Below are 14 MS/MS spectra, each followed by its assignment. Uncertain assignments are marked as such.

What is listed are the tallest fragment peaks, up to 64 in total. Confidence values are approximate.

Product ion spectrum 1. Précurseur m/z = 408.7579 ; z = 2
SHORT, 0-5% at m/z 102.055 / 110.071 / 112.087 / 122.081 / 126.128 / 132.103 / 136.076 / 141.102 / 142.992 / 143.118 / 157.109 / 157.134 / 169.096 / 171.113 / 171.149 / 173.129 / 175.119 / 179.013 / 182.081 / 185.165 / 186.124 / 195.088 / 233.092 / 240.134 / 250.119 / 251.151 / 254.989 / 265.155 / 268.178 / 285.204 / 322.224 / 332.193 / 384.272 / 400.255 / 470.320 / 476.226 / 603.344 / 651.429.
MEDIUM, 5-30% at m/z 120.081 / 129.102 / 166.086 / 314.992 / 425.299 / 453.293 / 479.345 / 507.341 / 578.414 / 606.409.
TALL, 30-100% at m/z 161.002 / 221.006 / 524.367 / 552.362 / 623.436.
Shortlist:
  RKPAVVF (50%)
Observed mass: 815.501 Da
Peak identities: 112.087: immonium R-NH3, 120.081: immonium F, 166.086: y1, 265.155: y2, 268.178: b2-NH3, 285.204: b2, 425.299: a4, 453.293: b4, 524.367: a5, 552.362: b5, 623.436: a6, 651.429: b6

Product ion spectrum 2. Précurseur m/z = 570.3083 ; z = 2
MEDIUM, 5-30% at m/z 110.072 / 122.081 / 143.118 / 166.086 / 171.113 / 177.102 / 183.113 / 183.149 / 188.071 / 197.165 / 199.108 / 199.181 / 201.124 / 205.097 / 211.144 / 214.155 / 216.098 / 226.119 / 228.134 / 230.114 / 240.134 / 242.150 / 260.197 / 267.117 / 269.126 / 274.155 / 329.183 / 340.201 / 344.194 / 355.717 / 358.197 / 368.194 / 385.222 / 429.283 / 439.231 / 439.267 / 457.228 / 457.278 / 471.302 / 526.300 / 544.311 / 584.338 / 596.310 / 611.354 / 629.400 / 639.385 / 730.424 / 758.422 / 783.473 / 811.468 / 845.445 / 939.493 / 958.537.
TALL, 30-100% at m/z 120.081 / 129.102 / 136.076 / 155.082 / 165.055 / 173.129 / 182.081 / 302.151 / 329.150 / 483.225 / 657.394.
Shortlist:
  TVKSQLPGFY (90%)
Mods: none; Theoretical neutral mass: 1138.6023 Da; Bonds covered: 5 of 9; Observed mass: 1138.602 Da
Peak identities: 120.081: immonium F, 136.076: immonium Y, 155.082: PG internal, 173.129: a2, 177.102: GF-CO internal, 182.081: y1, 183.113: b2-H2O, 183.149: LP-CO internal, 201.124: b2, 205.097: GF internal, 211.144: LP internal, 214.155: QL-CO internal, 216.098: SQ internal, 242.150: QL internal, 302.151: PGF internal, 329.150: y2, 329.183: SQL internal, 344.194: KSQ internal, 457.278: KSQL internal, 483.225: y4, 526.300: b5-H2O, 544.311: b5, 596.310: y5, 629.400: a6, 639.385: b6-H2O, 657.394: b6, 783.473: a8, 811.468: b8, 939.493: y8, 958.537: b9

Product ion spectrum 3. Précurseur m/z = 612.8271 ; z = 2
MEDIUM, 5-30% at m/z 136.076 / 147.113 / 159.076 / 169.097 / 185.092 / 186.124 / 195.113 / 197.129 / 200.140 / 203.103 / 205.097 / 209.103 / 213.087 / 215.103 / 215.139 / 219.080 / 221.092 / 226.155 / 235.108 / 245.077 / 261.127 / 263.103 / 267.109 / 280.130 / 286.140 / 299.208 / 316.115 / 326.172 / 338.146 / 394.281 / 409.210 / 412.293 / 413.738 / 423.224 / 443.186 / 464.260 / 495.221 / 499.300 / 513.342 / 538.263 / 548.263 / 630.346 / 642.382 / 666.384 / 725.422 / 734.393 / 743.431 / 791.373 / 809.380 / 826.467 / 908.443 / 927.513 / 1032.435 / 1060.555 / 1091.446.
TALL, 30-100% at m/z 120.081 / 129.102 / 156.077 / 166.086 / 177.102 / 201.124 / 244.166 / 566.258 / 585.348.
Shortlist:
  LGKLTETTTNF (99%)
Mods: none; Theoretical neutral mass: 1223.6398 Da; Bonds covered: 7 of 10; Observed mass: 1223.640 Da
Peak identities: 120.081: immonium F, 166.086: y1, 263.103: y2-NH3, 280.130: y2, 299.208: b3, 394.281: b4-H2O, 412.293: b4, 413.738: b8-H2O(2+), 464.260: b9-H2O(2+), 513.342: b5, 642.382: b6, 725.422: b7-H2O, 743.431: b7, 826.467: b8-H2O, 908.443: y8-H2O, 927.513: b9-H2O

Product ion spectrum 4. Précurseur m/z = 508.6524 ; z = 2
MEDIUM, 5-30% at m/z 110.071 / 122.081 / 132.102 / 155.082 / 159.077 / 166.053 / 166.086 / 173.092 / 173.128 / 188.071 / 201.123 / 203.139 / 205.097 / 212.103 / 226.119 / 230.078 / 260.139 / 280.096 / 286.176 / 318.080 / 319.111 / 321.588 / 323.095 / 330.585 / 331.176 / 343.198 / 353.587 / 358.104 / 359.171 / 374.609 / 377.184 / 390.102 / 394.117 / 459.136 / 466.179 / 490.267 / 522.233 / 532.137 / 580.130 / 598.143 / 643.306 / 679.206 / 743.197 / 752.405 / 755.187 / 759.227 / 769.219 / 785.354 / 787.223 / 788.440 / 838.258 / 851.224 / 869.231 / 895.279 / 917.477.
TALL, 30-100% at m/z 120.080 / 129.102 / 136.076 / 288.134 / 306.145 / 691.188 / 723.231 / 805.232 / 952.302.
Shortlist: unknown
Observed mass: 1015.290 Da

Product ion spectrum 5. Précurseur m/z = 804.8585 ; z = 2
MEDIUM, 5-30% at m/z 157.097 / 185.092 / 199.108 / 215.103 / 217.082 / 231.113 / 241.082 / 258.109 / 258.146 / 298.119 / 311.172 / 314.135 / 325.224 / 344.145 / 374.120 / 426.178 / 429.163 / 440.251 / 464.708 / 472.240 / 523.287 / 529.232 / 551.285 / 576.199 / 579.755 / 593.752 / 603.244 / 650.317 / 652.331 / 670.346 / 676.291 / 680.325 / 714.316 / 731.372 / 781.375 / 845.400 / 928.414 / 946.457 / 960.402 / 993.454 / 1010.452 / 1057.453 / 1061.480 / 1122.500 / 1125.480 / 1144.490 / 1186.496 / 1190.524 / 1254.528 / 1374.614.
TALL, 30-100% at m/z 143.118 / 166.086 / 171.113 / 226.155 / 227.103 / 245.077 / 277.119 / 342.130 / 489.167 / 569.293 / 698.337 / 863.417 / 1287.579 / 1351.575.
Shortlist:
  GLSPEDM(+15.99)PKVDEEF (99%)
Mods: oxidation on M7; Theoretical neutral mass: 1607.7025 Da; Bonds covered: 7 of 13; Observed mass: 1607.702 Da
Peak identities: 143.118: a2, 166.086: y1, 171.113: b2, 258.146: b3, 277.119: y2-H2O, 314.135: SPE internal, 325.224: PKV internal, 342.130: PED internal, 344.145: VDE internal, 374.120: DEE internal, 429.163: SPED internal, 440.251: PKVD internal, 472.240: KVDE internal, 489.167: PEDM(+15.99) internal, 569.293: PKVDE internal, 676.291: y11(2+), 698.337: PKVDEE internal, 714.316: PEDM(+15.99)PK internal, 845.400: y7-H2O, 863.417: y7, 946.457: y8-CH4SO, 1010.452: y8, 1061.480: y9-CH4SO, 1125.480: y9, 1190.524: y10-CH4SO, 1254.528: y10, 1287.579: y11-CH4SO, 1351.575: y11, 1374.614: y12-CH4SO

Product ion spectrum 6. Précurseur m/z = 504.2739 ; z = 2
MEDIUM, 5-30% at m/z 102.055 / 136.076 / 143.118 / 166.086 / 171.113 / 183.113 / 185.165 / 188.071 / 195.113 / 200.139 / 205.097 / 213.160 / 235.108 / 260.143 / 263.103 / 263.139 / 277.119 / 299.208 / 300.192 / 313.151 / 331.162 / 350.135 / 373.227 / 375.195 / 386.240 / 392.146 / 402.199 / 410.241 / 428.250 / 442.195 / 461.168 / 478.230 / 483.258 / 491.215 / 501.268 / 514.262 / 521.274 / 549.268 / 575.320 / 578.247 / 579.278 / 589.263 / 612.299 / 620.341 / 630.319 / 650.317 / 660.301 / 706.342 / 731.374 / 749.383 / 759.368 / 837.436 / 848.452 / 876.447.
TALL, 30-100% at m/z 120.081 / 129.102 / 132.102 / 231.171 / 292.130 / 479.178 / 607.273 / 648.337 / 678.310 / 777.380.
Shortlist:
  VAKSDFEVL (98%)
Mods: none; Theoretical neutral mass: 1006.5335 Da; Bonds covered: 7 of 8; Observed mass: 1006.533 Da
Peak identities: 102.055: immonium E, 120.081: immonium F, 132.102: y1, 143.118: a2, 171.113: b2, 213.160: y2-H2O, 231.171: y2, 299.208: b3, 313.151: KSD-H2O internal, 331.162: KSD internal, 350.135: SDF internal, 386.240: b4, 392.146: DFE internal, 402.199: AKSD internal, 478.230: KSDF internal, 479.178: SDFE internal, 483.258: b5-H2O, 491.215: DFEV internal, 501.268: b5, 620.341: a6, 648.337: b6, 749.383: a7, 759.368: b7-H2O, 777.380: b7, 837.436: y7, 848.452: a8, 876.447: b8

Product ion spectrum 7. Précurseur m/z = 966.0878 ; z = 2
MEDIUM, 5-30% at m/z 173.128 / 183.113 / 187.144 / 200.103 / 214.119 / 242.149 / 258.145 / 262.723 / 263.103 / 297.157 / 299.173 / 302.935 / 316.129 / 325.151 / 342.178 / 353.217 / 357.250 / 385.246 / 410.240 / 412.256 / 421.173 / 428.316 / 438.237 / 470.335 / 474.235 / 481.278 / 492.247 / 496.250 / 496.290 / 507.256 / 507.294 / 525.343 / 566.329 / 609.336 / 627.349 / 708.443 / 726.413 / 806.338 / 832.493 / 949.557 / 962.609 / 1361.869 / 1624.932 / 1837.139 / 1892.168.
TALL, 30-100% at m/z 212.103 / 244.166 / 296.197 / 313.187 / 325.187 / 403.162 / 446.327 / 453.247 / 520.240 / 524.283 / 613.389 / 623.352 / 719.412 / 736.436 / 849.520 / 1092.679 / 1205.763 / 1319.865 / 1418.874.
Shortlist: no reliable match
Observed mass: 1930.161 Da

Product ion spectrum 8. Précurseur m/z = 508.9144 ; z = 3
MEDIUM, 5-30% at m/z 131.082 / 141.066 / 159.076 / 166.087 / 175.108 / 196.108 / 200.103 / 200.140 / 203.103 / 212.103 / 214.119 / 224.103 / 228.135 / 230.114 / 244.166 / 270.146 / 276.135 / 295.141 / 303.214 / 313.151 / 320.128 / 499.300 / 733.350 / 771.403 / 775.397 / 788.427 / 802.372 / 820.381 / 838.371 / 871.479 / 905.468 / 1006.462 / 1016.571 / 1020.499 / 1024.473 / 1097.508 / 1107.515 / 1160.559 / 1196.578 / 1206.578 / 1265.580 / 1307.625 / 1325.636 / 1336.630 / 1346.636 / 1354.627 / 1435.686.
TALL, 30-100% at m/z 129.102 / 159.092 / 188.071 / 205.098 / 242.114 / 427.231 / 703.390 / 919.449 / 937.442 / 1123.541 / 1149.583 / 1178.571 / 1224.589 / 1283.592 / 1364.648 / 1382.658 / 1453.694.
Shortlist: unassigned
Observed mass: 1523.721 Da

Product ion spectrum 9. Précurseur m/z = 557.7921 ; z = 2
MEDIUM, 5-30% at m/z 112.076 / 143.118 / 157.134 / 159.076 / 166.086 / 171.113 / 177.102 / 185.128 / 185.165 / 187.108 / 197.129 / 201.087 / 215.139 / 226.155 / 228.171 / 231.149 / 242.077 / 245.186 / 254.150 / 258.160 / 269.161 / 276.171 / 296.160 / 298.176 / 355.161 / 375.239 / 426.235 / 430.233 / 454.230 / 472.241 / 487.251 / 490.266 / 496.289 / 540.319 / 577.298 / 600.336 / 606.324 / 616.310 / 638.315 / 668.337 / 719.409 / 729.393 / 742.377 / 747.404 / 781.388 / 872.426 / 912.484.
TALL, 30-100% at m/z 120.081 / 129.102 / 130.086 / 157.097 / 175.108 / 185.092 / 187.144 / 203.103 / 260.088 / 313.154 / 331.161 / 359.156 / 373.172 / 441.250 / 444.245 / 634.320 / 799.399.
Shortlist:
  TTLGSDVKFF (99%)
Mods: none; Theoretical neutral mass: 1113.5706 Da; Bonds covered: 7 of 9; Observed mass: 1113.570 Da
Peak identities: 120.081: immonium F, 166.086: y1, 175.108: a2, 185.092: b2-H2O, 203.103: b2, 242.077: GSD-H2O internal, 260.088: GSD internal, 298.176: b3-H2O, 313.154: y2, 359.156: GSDV internal, 373.172: LGSD internal, 375.239: VKF internal, 430.233: SDVK internal, 441.250: y3, 490.266: DVKF internal, 540.319: y4, 638.315: y5-NH3, 742.377: y6, 781.388: y7-H2O, 799.399: y7, 912.484: y8

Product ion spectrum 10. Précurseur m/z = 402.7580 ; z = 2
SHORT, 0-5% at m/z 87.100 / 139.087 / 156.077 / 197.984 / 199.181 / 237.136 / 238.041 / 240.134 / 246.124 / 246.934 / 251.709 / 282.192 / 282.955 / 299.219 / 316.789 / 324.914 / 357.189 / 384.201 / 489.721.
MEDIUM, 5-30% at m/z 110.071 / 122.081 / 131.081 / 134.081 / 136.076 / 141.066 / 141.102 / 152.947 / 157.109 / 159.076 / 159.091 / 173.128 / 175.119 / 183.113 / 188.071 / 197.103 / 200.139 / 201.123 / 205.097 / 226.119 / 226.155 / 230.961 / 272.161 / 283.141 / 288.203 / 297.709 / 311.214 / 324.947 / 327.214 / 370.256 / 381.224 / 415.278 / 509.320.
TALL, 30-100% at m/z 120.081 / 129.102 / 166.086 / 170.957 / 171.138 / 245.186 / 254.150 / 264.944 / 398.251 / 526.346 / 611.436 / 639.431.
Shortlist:
  RGIAKIF (55%)
Observed mass: 803.501 Da
Peak identities: 120.081: immonium F, 166.086: y1, 197.103: b2-NH3, 299.219: a3, 311.214: b6-H2O(2+), 327.214: b3, 370.256: a4, 381.224: b4-NH3, 398.251: b4, 509.320: b5-NH3, 526.346: b5, 611.436: a6, 639.431: b6

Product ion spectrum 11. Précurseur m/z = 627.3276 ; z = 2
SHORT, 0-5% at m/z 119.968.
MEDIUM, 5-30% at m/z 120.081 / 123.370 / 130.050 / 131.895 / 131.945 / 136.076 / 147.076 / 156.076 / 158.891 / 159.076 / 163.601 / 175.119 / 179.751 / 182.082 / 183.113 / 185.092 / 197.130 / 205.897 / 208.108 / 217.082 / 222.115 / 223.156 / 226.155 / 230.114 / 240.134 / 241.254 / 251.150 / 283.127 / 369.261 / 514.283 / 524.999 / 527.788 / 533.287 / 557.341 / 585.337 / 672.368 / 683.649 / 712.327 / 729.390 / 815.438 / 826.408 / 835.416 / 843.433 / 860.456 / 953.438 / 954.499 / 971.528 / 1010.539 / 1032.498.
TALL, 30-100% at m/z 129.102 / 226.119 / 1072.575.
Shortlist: no reliable match
Observed mass: 1252.641 Da

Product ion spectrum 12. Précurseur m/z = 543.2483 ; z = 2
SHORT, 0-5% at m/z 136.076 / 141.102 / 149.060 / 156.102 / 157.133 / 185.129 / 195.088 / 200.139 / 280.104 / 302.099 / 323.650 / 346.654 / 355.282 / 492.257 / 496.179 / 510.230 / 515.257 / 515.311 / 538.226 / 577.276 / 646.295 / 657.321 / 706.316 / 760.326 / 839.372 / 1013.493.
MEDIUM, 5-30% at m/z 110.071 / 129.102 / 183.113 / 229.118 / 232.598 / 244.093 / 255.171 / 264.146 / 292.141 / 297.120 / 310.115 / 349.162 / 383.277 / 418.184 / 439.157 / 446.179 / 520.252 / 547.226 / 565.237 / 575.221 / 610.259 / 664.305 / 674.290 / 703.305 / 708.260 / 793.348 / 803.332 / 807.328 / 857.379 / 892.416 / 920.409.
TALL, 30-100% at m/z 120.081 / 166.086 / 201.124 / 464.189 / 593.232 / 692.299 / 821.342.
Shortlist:
  DLPGHGDEVF (99%)
Mods: none; Theoretical neutral mass: 1084.4825 Da; Bonds covered: 8 of 9; Observed mass: 1084.482 Da
Peak identities: 110.071: immonium H, 120.081: immonium F, 166.086: y1, 195.088: GH internal, 201.124: a2, 229.118: b2, 292.141: PGH internal, 302.099: GDE internal, 310.115: HGD internal, 346.654: b7(2+), 349.162: PGHG internal, 439.157: HGDE internal, 464.189: PGHGD internal, 492.257: a5, 520.252: b5, 577.276: b6, 593.232: PGHGDE internal, 664.305: a7, 674.290: b7-H2O, 692.299: b7, 703.305: y6, 760.326: y7, 793.348: a8, 803.332: b8-H2O, 821.342: b8, 839.372: y8-H2O, 857.379: y8, 892.416: a9, 920.409: b9

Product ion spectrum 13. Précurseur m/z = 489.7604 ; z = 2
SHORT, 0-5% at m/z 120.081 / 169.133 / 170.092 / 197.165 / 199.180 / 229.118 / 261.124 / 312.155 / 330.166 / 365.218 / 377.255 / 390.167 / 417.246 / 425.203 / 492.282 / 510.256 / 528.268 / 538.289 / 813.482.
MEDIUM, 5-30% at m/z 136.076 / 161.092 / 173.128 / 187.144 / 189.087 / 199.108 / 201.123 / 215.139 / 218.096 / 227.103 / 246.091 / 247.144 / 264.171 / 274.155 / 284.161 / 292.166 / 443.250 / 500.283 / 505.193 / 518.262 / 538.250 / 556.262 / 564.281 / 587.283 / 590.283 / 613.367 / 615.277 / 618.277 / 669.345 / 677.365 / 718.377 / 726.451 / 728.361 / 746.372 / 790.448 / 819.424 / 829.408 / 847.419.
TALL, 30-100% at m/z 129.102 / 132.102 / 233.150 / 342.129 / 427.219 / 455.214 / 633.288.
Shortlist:
  KYPEDLTL (90%)
Mods: none; Theoretical neutral mass: 977.5070 Da; Bonds covered: 5 of 7; Observed mass: 977.506 Da
Peak identities: 132.102: y1, 136.076: immonium Y, 215.139: y2-H2O, 233.150: y2, 264.171: a2, 274.155: b2-H2O, 292.166: b2, 312.155: DLT-H2O internal, 330.166: DLT internal, 342.129: PED internal, 390.167: YPE internal, 443.250: y4-H2O, 455.214: PEDL internal, 505.193: YPED internal, 518.262: b4, 556.262: PEDLT internal, 615.277: b5-H2O, 633.288: b5, 669.345: y6-H2O, 718.377: a6, 728.361: b6-H2O, 746.372: b6, 819.424: a7, 829.408: b7-H2O, 847.419: b7

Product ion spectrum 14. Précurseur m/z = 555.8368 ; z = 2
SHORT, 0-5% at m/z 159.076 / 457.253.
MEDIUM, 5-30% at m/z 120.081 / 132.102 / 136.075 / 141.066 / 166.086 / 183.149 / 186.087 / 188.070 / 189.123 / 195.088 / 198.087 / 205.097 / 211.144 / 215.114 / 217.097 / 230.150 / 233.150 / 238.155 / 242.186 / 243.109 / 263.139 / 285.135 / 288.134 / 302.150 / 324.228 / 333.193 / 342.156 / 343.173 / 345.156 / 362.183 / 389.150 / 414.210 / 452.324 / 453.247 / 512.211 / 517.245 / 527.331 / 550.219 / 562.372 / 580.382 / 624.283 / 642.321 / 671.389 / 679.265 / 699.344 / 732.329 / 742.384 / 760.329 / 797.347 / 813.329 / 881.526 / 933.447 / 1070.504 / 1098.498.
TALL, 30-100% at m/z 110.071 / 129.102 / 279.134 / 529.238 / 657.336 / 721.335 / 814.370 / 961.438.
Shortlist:
  KTPILKQPW (25%)
Observed mass: 1109.659 Da
Peak identities: 205.097: y1, 230.150: b2, 302.150: y2, 671.389: y5, 881.526: y7

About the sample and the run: The biological material was derived from Caenorhabditis elegans. enzyme=chymotrypsin.